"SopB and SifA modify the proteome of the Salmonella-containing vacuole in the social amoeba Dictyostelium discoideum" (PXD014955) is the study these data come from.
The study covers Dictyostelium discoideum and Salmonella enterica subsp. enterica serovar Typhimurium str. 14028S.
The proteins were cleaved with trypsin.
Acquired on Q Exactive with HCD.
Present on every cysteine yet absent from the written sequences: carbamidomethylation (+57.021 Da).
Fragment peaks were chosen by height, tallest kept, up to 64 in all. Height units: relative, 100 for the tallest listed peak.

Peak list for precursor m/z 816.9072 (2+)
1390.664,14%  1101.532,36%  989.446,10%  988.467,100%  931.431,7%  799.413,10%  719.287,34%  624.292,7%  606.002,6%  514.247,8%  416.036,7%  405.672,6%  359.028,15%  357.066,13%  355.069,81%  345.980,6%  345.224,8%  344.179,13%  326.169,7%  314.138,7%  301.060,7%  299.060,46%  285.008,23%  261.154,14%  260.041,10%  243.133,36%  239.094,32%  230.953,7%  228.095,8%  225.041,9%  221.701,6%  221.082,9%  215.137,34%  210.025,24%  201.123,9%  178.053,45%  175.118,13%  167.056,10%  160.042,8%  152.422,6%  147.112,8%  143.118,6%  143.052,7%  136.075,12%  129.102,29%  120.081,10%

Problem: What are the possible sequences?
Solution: LETSTIGLVNDNDNK (99%)

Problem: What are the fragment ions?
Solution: 988.467 -> y(9), 243.133 -> b(2), 1101.532 -> y(10), 719.287 -> y(6), 215.137 -> a(2), 129.102 -> y(1)-18, 261.154 -> y(2), 1390.664 -> y(13), 344.179 -> b(3), 147.112 -> y(1), 514.247 -> b(5)-18, 931.431 -> y(8), 326.169 -> b(3)-18

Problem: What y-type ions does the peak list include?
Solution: y1, y2, y6, y8, y9, y10 and y13.

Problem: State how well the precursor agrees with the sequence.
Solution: A theoretical m/z of 816.9074 puts the error at -0.2 ppm.